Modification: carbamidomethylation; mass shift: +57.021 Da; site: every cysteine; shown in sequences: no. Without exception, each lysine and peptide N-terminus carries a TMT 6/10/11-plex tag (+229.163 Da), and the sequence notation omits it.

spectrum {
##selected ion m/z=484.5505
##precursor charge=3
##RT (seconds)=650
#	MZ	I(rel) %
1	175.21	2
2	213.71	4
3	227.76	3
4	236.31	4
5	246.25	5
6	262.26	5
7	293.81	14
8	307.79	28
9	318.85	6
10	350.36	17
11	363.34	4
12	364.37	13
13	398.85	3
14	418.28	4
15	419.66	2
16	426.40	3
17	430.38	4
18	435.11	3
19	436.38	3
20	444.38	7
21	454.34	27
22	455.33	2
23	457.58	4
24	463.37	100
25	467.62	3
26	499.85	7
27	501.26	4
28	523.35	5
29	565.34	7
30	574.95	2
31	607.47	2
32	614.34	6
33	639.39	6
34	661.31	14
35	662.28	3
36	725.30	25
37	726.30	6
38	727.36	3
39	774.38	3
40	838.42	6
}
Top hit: SHCICM(+15.99)NER (confident, 99%)
Chemical formula: C53[13C]4H95N18[15N]O19S3 | Theoretical neutral mass: 1450.6318 Da | Share of listed intensity explained: 44% | Species: Mus musculus | Precursor neutral mass: 1450.630 Da
Fragment ions:
ion	m/z
y1	175.21
y3	418.28
y4	565.34
y5	725.30
y5(2+)	363.34
y6	838.42
y6(2+)	419.66
y7(2+)	499.85
b2	454.34
b2(2+)	227.76
b3	614.34
b3(2+)	307.79
b4(2+)	364.37
b5(2+)	444.38
b7(2+)	574.95
b8(2+)	639.39
b2-18	436.38
a2	426.40
b2 13C	455.33
y5 13C	726.30

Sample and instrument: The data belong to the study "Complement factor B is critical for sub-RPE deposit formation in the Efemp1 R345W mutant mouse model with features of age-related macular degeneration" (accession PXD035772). The sample under study is from Mus musculus. The proteins had been digested by trypsin. The spectra come from Orbitrap Fusion Lumos, and fragmentation was by CID. MS2 resolution: low (0.5 m/z tolerance).